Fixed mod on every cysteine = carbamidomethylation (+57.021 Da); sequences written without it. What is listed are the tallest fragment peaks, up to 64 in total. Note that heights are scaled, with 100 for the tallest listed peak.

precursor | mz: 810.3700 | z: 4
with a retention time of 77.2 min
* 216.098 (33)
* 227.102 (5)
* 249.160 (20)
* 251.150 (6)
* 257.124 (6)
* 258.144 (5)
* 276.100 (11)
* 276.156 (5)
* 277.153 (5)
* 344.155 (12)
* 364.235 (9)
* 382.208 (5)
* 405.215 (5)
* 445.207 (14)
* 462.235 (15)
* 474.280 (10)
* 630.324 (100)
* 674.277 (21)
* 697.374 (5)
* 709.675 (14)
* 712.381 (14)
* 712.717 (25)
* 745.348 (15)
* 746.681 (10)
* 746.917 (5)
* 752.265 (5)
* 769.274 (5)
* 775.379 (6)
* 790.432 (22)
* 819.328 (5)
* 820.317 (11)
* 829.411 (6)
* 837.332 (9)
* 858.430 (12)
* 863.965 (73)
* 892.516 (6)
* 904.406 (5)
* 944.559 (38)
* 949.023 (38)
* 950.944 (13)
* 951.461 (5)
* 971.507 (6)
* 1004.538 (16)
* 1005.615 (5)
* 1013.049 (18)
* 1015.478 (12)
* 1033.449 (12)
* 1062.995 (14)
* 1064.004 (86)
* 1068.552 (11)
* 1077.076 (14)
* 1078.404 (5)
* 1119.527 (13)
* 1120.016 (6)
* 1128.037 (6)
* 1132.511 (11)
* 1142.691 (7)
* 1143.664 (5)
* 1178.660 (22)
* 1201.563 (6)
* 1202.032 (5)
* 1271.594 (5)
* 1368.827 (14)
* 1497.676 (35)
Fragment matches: 216.10 -> b2, 227.10 -> int. PE, 257.12 -> int. QQ, 258.14 -> y2-H2O, 276.10 -> int. M[Oxidation]Q, 276.16 -> y2, 344.16 -> b3, 445.21 -> b4, 462.24 -> y3, 630.32 -> y5, 674.28 -> b6, 709.68 -> y17^3, 745.35 -> y6, 819.33 -> b7-H2O, 820.32 -> b7-NH3, 837.33 -> b7, 858.43 -> y7, 950.94 -> y15^2, 971.51 -> y8, 1015.48 -> y16^2, 1064.00 -> y17^2, 1119.53 -> y18-NH3^2, 1128.04 -> y18^2, 1201.56 -> y19^2
Match: SQQTNDYM[Oxidation]QPEEDWDRDLLLDPAWEK 99%
Precursor error: +9.6 ppm
Intensity explained: 45%
From protein: Alpha-actinin-1 (ACTN1, P12814)
Location: 6-31
Taxon: Homo sapiens
Observed mass: 3237.451 Da

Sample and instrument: The specimen is from Homo sapiens. Sample details: material: exosomes (extracellular vesicles) from AML blasts; clinical group: acute myeloid leukemia; method: LC-MS/MS, Q Exactive. Acquired with HCD fragmentation.